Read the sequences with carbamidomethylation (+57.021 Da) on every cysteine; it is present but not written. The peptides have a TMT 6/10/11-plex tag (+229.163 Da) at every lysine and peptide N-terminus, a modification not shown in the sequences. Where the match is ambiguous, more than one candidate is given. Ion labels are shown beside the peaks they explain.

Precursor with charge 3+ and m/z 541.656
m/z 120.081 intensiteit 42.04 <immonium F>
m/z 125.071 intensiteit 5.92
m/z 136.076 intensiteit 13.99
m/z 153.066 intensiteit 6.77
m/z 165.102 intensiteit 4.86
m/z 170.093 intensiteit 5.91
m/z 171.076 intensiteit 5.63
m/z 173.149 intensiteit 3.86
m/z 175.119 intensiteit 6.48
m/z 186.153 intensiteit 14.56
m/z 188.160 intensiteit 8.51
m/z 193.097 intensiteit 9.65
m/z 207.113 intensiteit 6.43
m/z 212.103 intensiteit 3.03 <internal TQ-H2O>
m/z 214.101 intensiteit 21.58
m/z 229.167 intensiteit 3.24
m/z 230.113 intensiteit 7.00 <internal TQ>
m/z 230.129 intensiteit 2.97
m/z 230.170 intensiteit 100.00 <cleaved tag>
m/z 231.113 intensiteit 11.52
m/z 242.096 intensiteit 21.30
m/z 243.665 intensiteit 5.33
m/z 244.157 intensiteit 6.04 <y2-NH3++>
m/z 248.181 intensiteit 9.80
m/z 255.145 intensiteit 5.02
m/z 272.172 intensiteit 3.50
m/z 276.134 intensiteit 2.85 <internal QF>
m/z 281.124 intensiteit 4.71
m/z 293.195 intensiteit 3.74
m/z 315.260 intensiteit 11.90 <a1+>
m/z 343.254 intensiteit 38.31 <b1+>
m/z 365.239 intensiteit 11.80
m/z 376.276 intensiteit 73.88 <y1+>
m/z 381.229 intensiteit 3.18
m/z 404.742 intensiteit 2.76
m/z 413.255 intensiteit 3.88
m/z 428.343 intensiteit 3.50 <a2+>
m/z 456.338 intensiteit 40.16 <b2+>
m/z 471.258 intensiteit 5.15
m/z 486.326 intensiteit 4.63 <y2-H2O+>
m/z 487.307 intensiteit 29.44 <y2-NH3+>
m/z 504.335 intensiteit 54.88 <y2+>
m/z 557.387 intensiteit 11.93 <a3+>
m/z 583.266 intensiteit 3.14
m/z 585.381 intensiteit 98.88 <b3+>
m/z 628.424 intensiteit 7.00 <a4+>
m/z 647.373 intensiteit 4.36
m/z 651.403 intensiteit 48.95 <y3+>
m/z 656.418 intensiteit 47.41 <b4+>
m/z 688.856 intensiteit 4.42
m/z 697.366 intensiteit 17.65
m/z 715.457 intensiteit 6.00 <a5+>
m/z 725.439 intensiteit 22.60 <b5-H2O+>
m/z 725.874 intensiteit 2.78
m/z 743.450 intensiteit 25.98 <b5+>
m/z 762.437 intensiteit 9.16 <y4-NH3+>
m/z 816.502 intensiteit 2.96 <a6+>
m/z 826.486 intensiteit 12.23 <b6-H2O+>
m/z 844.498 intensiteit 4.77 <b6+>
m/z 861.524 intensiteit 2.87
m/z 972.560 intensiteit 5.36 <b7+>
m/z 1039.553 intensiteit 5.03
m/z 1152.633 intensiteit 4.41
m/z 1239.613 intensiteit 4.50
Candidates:
#1 LLEASTQFQK	99%
Modified residues: only the fixed ones
Molecular formula: C68[13C]8H125N15[15N]2O21
Calculated monoisotopic mass: 1621.9445 Da
Bonds covered: 9 of 9
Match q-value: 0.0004
Neutral mass: 1621.946 Da

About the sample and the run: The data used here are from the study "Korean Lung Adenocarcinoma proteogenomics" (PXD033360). The origin of the sample is Homo sapiens. Experimental condition: material: lung tissue; clinical group: never-smoker lung adenocarcinoma without EGFR or ALK alteration; extract: tryptic peptides, high-pH reversed-phase fraction, global proteome; fraction: 14. Enzymatic digestion was performed using trypsin. Acquisition details: instrument Q Exactive, fragmentation HCD.